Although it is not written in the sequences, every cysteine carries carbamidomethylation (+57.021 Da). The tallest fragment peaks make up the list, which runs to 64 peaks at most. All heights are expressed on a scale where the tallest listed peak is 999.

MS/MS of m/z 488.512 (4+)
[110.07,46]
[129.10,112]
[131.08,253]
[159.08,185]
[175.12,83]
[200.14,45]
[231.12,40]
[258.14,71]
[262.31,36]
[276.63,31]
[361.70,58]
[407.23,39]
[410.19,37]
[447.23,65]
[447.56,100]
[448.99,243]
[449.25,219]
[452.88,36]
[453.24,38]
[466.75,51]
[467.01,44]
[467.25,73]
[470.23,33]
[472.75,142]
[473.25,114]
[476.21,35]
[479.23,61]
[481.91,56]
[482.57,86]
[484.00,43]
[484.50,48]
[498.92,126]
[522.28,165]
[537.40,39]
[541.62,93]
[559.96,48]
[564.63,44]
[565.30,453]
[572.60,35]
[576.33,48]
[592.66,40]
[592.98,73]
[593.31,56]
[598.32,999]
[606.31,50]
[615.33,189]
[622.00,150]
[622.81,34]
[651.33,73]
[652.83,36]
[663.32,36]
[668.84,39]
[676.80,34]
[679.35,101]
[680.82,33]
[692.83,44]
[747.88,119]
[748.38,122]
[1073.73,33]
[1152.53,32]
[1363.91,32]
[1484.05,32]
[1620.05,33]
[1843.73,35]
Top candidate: SAVAKHQWVHRPGAGGHR, near certain
Mods: none; Monoisotopic mass: 1950.0197 Da; Bond coverage: 11 of 17
Fragment ions:
598.32 → y16³⁺
565.30 → y15³⁺
131.08 → a2
448.99 → y16⁴⁺
449.25 → y16⁴⁺ 13C
615.33 → y11²⁺
159.08 → b2
522.28 → y10²⁺
622.00 → y17³⁺
472.75 → y9²⁺
498.92 → y13³⁺
748.38 → y13²⁺ 13C
747.88 → y13²⁺
679.35 → y12²⁺
541.62 → y14³⁺
175.12 → y1
592.98 → b17³⁺
651.33 → y7
258.14 → b3
361.70 → b7²⁺
466.75 → y17⁴⁺
576.33 → b6-H2O
110.07 → Imm-H
200.14 → internal AK
453.24 → y12³⁺

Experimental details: Fragmentation was done with HCD. The sample consists of synthetic peptides.